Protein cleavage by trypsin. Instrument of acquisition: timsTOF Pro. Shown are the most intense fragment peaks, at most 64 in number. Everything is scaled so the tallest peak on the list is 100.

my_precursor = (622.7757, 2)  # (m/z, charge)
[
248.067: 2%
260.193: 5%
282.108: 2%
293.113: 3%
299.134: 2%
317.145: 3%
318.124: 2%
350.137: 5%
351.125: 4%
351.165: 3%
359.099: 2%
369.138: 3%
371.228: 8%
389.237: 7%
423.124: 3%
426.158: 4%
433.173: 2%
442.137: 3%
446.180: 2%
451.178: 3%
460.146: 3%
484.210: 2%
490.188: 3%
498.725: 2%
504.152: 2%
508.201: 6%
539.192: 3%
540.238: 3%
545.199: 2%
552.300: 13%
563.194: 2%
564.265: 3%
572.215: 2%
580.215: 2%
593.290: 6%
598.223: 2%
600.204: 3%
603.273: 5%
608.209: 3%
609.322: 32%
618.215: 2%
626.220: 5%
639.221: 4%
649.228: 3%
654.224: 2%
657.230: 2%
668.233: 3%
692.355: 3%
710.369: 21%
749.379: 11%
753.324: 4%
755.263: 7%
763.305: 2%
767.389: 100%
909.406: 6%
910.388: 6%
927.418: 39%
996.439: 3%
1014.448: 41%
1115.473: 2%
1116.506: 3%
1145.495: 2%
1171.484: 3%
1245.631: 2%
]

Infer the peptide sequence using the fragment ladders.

For precursor m/z 622.7757 and charge 2+: neutral mass 1243.537 Da.

y ladder from the C-terminus, baseline water + proton = 19.018:
y2 260.193: +241.175 = a gap that fits K + L/I (order open)
y3 389.237: +129.044 = E
y4 552.300: +163.063 = Y
y5 609.322: +57.022 = G
y6 710.369: +101.047 = T
y7 767.389: +57.020 = G
y8 927.418: +160.029 = C(+57.02)
y9 1014.448: +87.030 = S
Beyond the last y ion, up to the whole peptide (MH+): 230.10 = a gap that fits E + T, or M + V (order open)

These steps get as far as <gap 230.10>SC[+57.0215]GTGYE<gap 241.175>, leaving the gaps open.

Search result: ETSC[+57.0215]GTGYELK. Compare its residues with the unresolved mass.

ET accounts for the 230.10 gap (calc. 230.090).
LK accounts for the 241.175 gap (calc. 241.179).
Total: 1243.539 Da calculated, 1243.537 Da from the precursor.

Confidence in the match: 99%
Fragment assignments: 260.193 -> y2 | 389.237 -> y3 | 552.300 -> y4 | 609.322 -> y5 | 710.369 -> y6 | 767.389 -> y7 | 927.418 -> y8 | 1014.448 -> y9 | 318.124 -> b3 | 371.228 -> y3-18 | 692.355 -> y6-18 | 749.379 -> y7-18 | 909.406 -> y8-18 | 910.388 -> y8-17 | 996.439 -> y9-18 | 498.725 -> y9-18^2+ | 460.146 -> b4-18 | 618.215 -> b6-18 | 248.067 -> int SC[+57.0215] | 293.113 -> int YE | 451.178 -> int TGYE